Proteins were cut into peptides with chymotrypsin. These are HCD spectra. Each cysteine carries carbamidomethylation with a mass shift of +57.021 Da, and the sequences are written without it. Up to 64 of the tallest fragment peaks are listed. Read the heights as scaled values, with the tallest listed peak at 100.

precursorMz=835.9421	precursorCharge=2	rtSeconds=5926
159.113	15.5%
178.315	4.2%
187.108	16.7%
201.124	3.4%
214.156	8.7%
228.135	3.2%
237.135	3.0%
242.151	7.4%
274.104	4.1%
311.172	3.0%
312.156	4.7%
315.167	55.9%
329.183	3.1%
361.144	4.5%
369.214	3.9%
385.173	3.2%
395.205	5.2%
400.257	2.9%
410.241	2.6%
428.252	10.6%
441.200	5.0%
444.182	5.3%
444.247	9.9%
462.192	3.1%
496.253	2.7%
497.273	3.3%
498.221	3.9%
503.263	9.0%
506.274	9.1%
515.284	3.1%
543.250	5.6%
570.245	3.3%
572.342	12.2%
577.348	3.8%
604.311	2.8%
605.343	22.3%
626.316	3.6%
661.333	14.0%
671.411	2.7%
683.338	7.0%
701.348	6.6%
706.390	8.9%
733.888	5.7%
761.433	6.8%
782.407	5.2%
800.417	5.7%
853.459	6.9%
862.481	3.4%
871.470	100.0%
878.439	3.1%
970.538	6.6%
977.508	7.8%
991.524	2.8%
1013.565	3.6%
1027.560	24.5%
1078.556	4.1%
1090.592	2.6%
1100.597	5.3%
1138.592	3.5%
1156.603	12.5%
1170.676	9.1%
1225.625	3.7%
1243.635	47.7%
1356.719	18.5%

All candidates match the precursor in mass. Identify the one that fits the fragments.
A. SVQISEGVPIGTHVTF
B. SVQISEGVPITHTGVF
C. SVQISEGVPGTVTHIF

(A)
Matching the b and y ions to the spectrum gives 15 for A, 13 for B and 12 for C.

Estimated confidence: 99%
Peaks accounted for:
159.113,a2+
187.108,b2+
201.124,internal-IS
214.156,internal-QI-CO
228.135,internal-VQ
237.135,internal-HV
242.151,internal-QI
274.104,internal-SEG
311.172,internal-QIS-H2O
315.167,b3+
329.183,internal-QIS
369.214,internal-PIGT
395.205,internal-GTHV
400.257,a4+
410.241,b4-H2O+
428.252,b4+
497.273,b5-H2O+
503.263,y4+
506.274,internal-PIGTH
515.284,b5+
604.311,y5+
605.343,internal-PIGTHV
626.316,b6-H2O+
661.333,y6+
683.338,b7-H2O+
701.348,b7+
733.888,y14-H2O++
782.407,b8-H2O+
800.417,b8+
853.459,y8-H2O+
871.470,y8+
970.538,y9+
1027.560,y10+
1138.592,y11-H2O+
1156.603,y11+
1225.625,y12-H2O+
1243.635,y12+
1356.719,y13+